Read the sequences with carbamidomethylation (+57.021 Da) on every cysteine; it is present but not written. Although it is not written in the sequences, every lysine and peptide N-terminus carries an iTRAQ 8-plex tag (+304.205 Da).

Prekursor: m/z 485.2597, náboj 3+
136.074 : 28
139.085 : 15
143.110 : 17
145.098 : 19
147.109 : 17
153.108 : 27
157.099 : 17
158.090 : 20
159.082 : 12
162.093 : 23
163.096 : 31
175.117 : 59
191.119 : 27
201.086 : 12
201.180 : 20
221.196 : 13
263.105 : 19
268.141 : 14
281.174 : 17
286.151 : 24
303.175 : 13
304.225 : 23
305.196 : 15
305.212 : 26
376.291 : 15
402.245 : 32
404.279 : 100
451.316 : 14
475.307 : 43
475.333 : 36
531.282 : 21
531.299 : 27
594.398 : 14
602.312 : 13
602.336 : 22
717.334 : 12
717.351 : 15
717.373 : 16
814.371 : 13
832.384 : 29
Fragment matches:
158.09  y1-NH3
175.12  y1
201.09  int AE
286.15  y2-NH3
303.18  y2
305.21  cleaved tag
376.29  a1
402.25  y3
404.28  b1
531.28  y4
594.40  a3
602.34  y5
717.35  y6
814.37  y7-H2O
832.38  y7
Proposed sequence: VAFDDAEVQR, 99%
Mods: only the fixed ones; Bonds covered: 8 of 9; Protein: C2H2-type domain-containing protein (ZNF622, A0ABI7YXR2); Location: 11-20; Neutral mass: 1452.757 Da

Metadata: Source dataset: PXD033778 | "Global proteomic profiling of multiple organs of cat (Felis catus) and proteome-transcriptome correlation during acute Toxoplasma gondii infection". The biological source of the sample is Felis catus. Cats were orally infected with Toxoplasma gondii PRU cysts or given PBS, and six organs were harvested on day 7 post-infection. iTRAQ 8-plex proteomics compared infected and control cats in each organ. Sample details: time: 7 days post-infection. Proteolytic enzyme: trypsin. Analysis was carried out on TripleTOF 5600.